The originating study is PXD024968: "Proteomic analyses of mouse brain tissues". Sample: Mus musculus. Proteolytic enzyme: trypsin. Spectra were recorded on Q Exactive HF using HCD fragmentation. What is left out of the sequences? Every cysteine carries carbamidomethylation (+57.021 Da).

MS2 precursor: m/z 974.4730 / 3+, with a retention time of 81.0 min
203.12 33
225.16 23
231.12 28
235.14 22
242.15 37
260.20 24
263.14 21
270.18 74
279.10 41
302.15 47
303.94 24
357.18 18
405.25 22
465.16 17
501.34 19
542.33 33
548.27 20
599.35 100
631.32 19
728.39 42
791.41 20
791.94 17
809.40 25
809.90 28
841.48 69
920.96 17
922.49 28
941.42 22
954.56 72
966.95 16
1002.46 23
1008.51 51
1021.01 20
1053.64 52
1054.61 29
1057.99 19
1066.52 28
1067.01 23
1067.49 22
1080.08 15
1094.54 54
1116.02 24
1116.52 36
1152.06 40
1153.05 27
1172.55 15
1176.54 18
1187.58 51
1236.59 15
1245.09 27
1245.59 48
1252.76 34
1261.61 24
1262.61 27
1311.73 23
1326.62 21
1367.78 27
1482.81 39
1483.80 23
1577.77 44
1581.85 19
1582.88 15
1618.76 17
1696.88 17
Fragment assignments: 542.33 [y6], 599.35 [y7 +G], 728.39 [y8 +E], 841.48 [y9 +L], 954.56 [y10 +L], 1053.64 [y11 +V], 1252.76 [y13 +AK], 1367.78 [y14 +D], 1482.81 [y15 +D], 1581.85 [y16 +V], 1696.88 [y17 +D], 922.49 [y18++ +F], 1008.51 [y20++ +GD], 1094.54 [y22++ +GD], 1152.06 [y23++ +D], 1187.58 [y24++ +A], 1245.09 [y25++ +D], 1326.62 [y26++ +Y], 270.18 [b3 +LGV], 548.27 [b5 +YD], 1236.59 [y25-NH3++], 1153.05 [b22-H2O++], 235.14 [internal VY-CO], 242.15 [internal GLA], 263.14 [internal VY], 279.10 [internal YD], 465.16 [internal YDAD], 1245.59 [y25++ 13C]
Candidate: LGVYDADGDGDFDVDDAKVLLEGPGGLAK (0.99)
PTMs: none
Mass error: -0.2 ppm
Bond coverage: 18 of 28
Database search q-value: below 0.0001
Measured neutral mass: 2920.397 Da